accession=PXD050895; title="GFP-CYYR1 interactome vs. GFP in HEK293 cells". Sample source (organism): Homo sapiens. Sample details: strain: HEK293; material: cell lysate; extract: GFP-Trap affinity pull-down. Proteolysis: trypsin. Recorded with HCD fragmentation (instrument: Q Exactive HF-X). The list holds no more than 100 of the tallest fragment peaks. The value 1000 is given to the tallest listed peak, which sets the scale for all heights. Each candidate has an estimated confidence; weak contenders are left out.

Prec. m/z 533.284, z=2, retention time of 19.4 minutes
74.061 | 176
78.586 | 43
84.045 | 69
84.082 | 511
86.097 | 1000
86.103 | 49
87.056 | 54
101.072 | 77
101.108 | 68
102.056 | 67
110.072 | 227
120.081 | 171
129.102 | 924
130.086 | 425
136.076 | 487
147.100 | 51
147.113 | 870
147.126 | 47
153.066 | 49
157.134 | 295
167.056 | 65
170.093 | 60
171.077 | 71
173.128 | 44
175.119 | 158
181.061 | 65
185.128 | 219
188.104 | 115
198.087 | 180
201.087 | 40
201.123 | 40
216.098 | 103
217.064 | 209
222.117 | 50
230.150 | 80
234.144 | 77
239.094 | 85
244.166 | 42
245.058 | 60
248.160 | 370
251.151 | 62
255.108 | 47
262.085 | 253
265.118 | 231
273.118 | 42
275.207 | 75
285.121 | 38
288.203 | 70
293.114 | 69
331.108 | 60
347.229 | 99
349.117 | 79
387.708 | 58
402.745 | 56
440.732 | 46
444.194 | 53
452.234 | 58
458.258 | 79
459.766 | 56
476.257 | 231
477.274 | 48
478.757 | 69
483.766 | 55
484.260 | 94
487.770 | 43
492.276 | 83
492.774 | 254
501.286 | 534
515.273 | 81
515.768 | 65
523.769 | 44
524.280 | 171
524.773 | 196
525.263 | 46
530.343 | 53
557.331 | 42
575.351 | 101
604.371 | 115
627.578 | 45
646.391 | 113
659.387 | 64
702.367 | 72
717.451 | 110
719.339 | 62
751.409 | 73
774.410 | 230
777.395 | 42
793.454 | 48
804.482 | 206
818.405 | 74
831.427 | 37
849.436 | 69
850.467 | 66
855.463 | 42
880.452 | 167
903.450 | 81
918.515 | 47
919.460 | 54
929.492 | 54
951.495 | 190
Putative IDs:
- M(+15.99)NSLKEVTK (99%)
PTMs: oxidation on M1 | Formula: C44H80N12O16S | Calculated monoisotopic mass: 1064.5536 Da | Bond coverage: 7 of 8 | Protein: Ubiquitin carboxyl-terminal hydrolase 24 (USP24, Q9UPU5) | Residues: 404-412 | Neutral mass: 1064.553 Da | Residues the ladder does not order: K5-E6
Interpreted peaks: imm. T at 74.061; imm. E-H2O at 84.045; imm. K-NH3 at 84.082; imm. L/I at 86.097; imm. N at 87.056; imm. K at 101.108; imm. E at 102.056; y1-H2O at 129.102; y1-NH3 at 130.086; y1 at 147.113; b2-CH4SO at 198.087; y2-H2O at 230.150; b2-NH3 at 245.058; y2 at 248.160; b2 at 262.085; b3-CH4SO at 285.121; b3-H2O at 331.108; y3 at 347.229; b3 at 349.117; y7 2+ at 402.745; b4-H2O at 444.194; y4-H2O at 458.258; y8 2+ at 459.766; prec-CH4SO 2+ at 501.286; prec-H2O 2+ at 524.280; prec-NH3 2+ at 524.773; y5 at 604.371; y6 at 717.451; b6 at 719.339; y7 at 804.482; b7 at 818.405; b8 at 919.460